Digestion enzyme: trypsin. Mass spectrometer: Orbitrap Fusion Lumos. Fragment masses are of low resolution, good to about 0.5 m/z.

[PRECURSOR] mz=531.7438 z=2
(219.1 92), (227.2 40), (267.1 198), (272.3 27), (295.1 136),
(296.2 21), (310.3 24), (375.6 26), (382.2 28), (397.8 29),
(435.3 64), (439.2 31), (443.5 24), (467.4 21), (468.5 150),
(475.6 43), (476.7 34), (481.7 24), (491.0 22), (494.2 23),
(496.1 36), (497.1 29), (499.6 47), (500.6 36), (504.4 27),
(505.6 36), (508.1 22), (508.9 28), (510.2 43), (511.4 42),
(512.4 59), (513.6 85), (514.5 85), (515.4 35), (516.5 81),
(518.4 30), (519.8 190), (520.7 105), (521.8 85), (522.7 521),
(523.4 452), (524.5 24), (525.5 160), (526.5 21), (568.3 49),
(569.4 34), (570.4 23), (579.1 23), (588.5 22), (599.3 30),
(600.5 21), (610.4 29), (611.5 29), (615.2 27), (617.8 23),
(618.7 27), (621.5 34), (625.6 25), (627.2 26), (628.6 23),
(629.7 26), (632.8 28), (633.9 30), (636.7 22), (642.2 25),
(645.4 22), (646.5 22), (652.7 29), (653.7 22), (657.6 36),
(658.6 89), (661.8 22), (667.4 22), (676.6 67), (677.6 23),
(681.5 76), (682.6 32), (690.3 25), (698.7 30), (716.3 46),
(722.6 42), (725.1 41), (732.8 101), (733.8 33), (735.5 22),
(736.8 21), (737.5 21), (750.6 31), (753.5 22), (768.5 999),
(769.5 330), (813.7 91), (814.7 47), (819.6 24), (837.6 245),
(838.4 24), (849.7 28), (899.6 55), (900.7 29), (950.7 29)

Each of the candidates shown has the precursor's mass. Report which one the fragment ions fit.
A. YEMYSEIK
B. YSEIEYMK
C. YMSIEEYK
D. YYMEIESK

Option C.

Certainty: high
Fragment assignments:
y2 +YK: 310.3
y4 +EE: 568.3
y5 +I: 681.5
y6 +S: 768.5
b2 +YM: 295.1
b3 +S: 382.2
b6 +IEE: 753.5
b6-H2O: 735.5
a2: 267.1
precursor-H2O++: 522.7
y5 iso1: 682.6
y6 iso1: 769.5